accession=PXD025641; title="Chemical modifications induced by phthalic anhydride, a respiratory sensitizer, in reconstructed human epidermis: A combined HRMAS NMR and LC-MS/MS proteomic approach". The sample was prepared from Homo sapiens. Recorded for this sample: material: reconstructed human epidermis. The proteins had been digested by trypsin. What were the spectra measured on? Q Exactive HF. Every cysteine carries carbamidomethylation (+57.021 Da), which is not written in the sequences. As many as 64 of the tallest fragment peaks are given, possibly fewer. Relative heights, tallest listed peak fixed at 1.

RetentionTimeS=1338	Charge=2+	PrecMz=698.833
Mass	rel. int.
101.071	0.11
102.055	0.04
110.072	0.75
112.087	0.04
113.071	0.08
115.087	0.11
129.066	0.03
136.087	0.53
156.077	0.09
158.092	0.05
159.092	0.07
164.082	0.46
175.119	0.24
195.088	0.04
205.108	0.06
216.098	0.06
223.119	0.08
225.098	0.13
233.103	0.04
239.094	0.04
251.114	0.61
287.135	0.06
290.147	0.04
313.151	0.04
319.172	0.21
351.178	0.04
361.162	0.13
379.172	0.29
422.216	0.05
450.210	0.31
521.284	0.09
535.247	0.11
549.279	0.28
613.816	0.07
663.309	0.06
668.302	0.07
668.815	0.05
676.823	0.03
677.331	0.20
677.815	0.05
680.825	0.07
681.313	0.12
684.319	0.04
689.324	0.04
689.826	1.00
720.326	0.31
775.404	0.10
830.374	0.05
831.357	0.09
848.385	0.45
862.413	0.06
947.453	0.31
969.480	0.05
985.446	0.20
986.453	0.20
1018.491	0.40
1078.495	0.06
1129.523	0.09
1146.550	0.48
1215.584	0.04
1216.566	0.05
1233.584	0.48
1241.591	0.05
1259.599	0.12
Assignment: (+26)-HSQAVQGQSEGSR
Reliability: likely
Precursor neutral mass: 1395.651 Da
Peaks accounted for: 175.119 -> y1+, 319.172 -> y3+, 535.247 -> y5+, 663.309 -> y6+, 720.326 -> y7+, 848.385 -> y8+, 947.453 -> y9+, 1018.491 -> y10+, 1146.550 -> y11+, 1233.584 -> y12+, 164.082 -> b1+, 251.114 -> b2+, 379.172 -> b3+, 450.210 -> b4+, 549.279 -> b5+, 677.331 -> b6+, 862.413 -> b8+, 1078.495 -> b10+, 158.092 -> y1-NH3+, 830.374 -> y8-H2O+, 831.357 -> y8-NH3+, 1129.523 -> y11-NH3+, 1216.566 -> y12-NH3+, 233.103 -> b2-H2O+, 361.162 -> b3-H2O+, 136.087 -> a1+, 223.119 -> a2+, 351.178 -> a3+, 422.216 -> a4+, 521.284 -> a5+, 689.826 -> parent-H2O++, 216.098 -> SQ internal, 287.135 -> SQA internal, 101.071 -> immonium Q, 102.055 -> immonium E, 110.072 -> immonium H, 112.087 -> immonium R-NH3